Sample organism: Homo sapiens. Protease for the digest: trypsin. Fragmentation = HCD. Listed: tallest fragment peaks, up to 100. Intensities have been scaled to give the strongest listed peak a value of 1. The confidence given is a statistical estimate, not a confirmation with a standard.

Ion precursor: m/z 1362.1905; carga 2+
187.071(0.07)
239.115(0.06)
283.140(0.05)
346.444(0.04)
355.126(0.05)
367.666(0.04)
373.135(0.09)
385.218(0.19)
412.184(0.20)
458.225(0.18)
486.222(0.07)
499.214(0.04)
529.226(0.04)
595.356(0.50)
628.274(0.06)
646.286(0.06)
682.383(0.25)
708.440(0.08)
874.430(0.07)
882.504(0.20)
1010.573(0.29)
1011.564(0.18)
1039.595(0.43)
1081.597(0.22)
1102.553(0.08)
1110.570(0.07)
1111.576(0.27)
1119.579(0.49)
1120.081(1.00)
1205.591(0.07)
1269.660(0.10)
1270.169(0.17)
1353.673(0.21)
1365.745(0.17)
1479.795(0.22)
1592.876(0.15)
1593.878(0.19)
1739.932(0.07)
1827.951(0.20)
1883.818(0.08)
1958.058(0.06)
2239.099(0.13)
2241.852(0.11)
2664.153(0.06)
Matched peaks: 385.218 -> y3; 595.356 -> y5; 682.383 -> y6; 882.504 -> y8; 1010.573 -> y10; 1081.597 -> y11; 1365.745 -> y14; 1479.795 -> y15; 1592.876 -> y16; 1739.932 -> y17; 1119.579 -> y22²⁺; 187.071 -> b2; 373.135 -> b4; 486.222 -> b5; 1110.570 -> y22-H2O²⁺; 355.126 -> b4-H2O; 458.225 -> a5; 1353.673 -> precursor-NH3²⁺; 239.115 -> internal-HT; 283.140 -> internal-PAN; 412.184 -> internal-PANE; 499.214 -> internal-PANES; 646.286 -> internal-PANESF; 1120.081 -> y22²⁺ iso1; 1593.878 -> y16 iso1
Top candidate: ADEGLPANESFLNGNLAGASLSPLHTK
Match confidence: confident, 99%
Mods: none
Molecular formula: C118H187N33O41
Calculated monoisotopic mass: 2722.3562 Da
Error: +3.8 ppm
Share of listed intensity explained: 69%
Taxon: Homo sapiens
Stretches of unproven order: A1-D2, E3-G4, P6-S10, G14-L16, G18-A19, S20-L21, P23-L24, H25-K27